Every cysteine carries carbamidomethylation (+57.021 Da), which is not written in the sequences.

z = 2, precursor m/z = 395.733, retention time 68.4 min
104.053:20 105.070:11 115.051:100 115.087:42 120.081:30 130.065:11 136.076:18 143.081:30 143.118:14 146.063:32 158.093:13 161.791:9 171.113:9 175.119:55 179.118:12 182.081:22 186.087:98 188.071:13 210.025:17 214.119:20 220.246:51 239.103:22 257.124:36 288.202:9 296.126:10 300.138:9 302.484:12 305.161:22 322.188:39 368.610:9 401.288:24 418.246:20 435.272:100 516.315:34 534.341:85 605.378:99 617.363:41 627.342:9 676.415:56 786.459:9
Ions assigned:
y(1)+ +R: 175.119
y(2)+ +L: 288.202
y(4)+ +FV: 534.341
y(5)+ +A: 605.378
y(6)+ +A: 676.415
b(1)+ +(+43.01)-A: 115.051
b(2)+ +A: 186.087
b(3)+ +A: 257.124
a(2)+: 158.093
AA-CO internal: 115.087
AA internal: 143.081
imm F: 120.081
Peptide call: (+43.01)-AAAFVLR [moderate] / (+43.01)-AAAVFLR [very weak]
Two adjacent residues could be the other way round.
Observed mass: 789.451 Da

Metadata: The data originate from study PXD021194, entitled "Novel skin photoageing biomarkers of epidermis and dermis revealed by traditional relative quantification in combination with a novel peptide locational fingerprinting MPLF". The sample material stems from Homo sapiens. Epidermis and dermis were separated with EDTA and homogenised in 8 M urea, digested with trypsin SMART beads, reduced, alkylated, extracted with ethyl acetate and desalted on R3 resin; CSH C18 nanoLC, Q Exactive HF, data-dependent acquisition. Experimental condition: material: skin epidermis. The protease here was trypsin. The fragmentation method was HCD.